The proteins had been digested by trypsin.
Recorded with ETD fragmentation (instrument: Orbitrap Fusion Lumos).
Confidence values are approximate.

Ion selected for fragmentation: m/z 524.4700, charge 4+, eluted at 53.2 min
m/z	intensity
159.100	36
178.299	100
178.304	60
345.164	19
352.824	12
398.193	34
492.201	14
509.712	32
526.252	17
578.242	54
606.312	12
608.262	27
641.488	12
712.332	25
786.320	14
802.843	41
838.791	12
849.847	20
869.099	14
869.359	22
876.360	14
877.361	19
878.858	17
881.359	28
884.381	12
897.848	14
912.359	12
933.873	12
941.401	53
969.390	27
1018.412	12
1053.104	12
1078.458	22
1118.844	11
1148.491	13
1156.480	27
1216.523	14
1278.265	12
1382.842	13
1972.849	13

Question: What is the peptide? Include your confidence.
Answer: HWGAGWDGGHHYPEM[+15.9949]DAR
Posterior probability: 0.99

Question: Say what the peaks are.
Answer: [(159.100, "z1"), (345.164, "z3"), (398.193, "c3"), (492.201, "z4"), (509.712, "z8^2+"), (526.252, "c5"), (578.242, "z9^2+"), (608.262, "c11^2+"), (712.332, "c6"), (802.843, "c14^2+"), (849.847, "z15^2+"), (876.360, "c15^2+"), (881.359, "z7"), (884.381, "c8"), (933.873, "c16^2+"), (941.401, "c9"), (969.390, "c17^2+"), (1018.412, "z8"), (1078.458, "c10"), (1156.480, "z9+H")]

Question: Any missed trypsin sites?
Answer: The peptide contains none.

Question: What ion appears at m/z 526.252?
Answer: m/z 526.252 corresponds to c5, i.e. the first 5 residues (HWGAG), charge 1+.